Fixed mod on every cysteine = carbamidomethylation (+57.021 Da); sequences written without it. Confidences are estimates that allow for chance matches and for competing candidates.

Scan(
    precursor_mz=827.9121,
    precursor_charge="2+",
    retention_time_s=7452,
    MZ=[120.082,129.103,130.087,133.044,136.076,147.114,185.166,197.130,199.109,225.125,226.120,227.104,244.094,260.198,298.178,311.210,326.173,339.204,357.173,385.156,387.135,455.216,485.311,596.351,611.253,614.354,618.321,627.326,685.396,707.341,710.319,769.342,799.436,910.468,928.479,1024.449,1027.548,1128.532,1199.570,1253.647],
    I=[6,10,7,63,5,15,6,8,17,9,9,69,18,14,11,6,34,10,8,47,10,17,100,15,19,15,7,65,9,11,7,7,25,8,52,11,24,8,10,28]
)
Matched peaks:
| m/z | ion |
|---|---|
| 485.311 | y5 |
| 227.104 | int(PE) |
| 627.326 | y12(2+) |
| 133.044 | imm. C(cam) |
| 928.479 | y9 |
| 385.156 | b3-17 |
| 326.173 | int(PEV) |
| 1253.647 | y12 |
| 799.436 | y8 |
| 1027.548 | y10 |
| 611.253 | b5-17 |
| 244.094 | int(EN) |
| 199.109 | int(PE-28) |
| 455.216 | int(PEVE) |
| 147.114 | y1 |
| 614.354 | y6 |
| 260.198 | y2 |
| 707.341 | y13(2+) |
| 1024.449 | b9-17 |
| 339.204 | int(PGAL) |
| 129.103 | y1-18 |
| 387.135 | int(CPE) |
| 685.396 | y7 |
| 225.125 | b2-17 |
| 226.120 | int(PGA) |
| 910.468 | y9-18 |
| 710.319 | b6-17 |
| 130.087 | y1-17 |
| 618.321 | y12-18(2+) |
ID: QICPEVENAQ[+0.9840]PGALK (98%)
PTMs: deamidation on Q10
Theoretical neutral mass: 1653.8032 Da
Precursor mass error: +3.9 ppm
Explained intensity: 89%
Taxon: Homo sapiens
Stretches of unproven order: Q1-I2, P4-E5, P11-A13

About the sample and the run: Sample: Homo sapiens. enzyme=trypsin. For these spectra the fragmentation method was HCD.